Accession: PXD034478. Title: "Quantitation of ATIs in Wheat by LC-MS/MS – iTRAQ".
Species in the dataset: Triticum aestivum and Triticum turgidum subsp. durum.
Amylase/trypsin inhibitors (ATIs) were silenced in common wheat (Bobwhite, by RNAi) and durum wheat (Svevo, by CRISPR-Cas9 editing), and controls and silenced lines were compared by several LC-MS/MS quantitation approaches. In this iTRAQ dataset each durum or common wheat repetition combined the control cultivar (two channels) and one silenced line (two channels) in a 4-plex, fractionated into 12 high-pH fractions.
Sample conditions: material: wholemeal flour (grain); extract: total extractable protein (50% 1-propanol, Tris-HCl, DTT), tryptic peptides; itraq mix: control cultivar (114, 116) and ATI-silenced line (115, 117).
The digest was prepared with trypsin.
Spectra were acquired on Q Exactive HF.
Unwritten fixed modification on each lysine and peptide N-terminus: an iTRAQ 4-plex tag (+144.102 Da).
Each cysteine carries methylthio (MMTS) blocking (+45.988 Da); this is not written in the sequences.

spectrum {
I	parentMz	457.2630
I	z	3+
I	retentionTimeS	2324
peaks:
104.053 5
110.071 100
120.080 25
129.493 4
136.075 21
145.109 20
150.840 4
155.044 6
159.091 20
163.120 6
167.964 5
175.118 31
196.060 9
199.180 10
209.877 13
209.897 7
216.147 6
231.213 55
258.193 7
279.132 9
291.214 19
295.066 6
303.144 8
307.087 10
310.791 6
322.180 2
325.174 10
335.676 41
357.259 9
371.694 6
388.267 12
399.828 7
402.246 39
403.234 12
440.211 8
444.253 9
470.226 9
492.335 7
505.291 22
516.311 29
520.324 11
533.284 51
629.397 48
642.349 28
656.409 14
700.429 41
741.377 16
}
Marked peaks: y1 (175.118) | y3 (403.234) | y4 (516.311) | y5 (629.397) | y6 (700.429) | b3 (402.246) | b4 (533.284) | b5^2 (335.676) | b6 (741.377) | a4 (505.291) | M immonium (104.053) | H immonium (110.071) | intact tag (145.109)
Proposed peptide: SIGMHALLLDR, probability 99%
Mods: only the fixed ones; Elemental formula: C57[13C]3H104N17[15N]O16S; Monoisotopic mass: 1368.7669 Da; Precursor mass error: +0.2 ppm; Explained intensity: 54%; Measured neutral mass: 1368.767 Da; Residues whose order the peaks leave open: S1-G3, L9-D10